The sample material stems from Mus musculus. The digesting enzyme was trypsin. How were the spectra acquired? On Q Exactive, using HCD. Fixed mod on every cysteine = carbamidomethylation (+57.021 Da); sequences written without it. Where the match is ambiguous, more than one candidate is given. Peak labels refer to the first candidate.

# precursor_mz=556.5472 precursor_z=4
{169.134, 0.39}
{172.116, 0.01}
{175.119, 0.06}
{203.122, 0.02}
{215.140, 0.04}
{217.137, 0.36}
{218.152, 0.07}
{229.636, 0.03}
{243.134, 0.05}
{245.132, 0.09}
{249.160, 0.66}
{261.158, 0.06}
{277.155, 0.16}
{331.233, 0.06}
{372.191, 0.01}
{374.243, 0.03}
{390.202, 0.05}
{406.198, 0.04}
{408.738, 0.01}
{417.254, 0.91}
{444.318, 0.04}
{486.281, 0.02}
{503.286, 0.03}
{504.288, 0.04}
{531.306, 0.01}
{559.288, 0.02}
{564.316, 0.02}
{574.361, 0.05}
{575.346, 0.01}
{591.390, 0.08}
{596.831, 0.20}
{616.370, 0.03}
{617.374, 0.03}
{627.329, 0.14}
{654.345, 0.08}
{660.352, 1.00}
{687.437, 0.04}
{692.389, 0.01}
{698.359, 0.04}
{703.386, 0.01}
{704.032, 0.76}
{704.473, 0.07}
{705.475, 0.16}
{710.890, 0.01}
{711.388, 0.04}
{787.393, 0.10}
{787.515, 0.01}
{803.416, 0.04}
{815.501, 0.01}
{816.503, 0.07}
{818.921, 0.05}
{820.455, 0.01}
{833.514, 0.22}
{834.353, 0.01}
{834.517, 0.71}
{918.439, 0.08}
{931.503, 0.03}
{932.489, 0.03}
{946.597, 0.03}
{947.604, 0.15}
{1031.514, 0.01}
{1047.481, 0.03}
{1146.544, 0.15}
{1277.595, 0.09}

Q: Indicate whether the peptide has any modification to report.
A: No.

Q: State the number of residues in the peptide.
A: Number of residues: 18.

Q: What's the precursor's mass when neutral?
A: 2222.160 Da = 4 × (m/z − 1.00728).

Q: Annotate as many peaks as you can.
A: 175.12: y1, 564.32: y4, 417.25: y6++, 531.31: y8++, 596.83: y9++, 654.35: y10++, 710.89: y11++, 818.92: y13++, 627.33: y15+++, 660.35: y16+++, 704.03: y17+++, 245.13: b2, 803.42: b7, 1031.51: b9, 703.39: y5-NH3, 408.74: y6-NH3++, 931.50: y7-NH3, 217.14: a2, 215.14: int EL-CO, 243.13: int EL, 261.16: int IF, 372.19: int EIF-H2O, 390.20: int EIF

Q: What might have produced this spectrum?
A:
  IMVSRSELDMLDIREIFR (prob. 99%)
Likely co-fragmented peptide: YLELFLLAK, 2+, precursor 555.33. Ions: 218.15: y2, 277.16: b2, 331.23: y3, 406.20: b3, 444.32: y4, 591.39: y5, 704.47: y6, 833.51: y7, 946.60: y8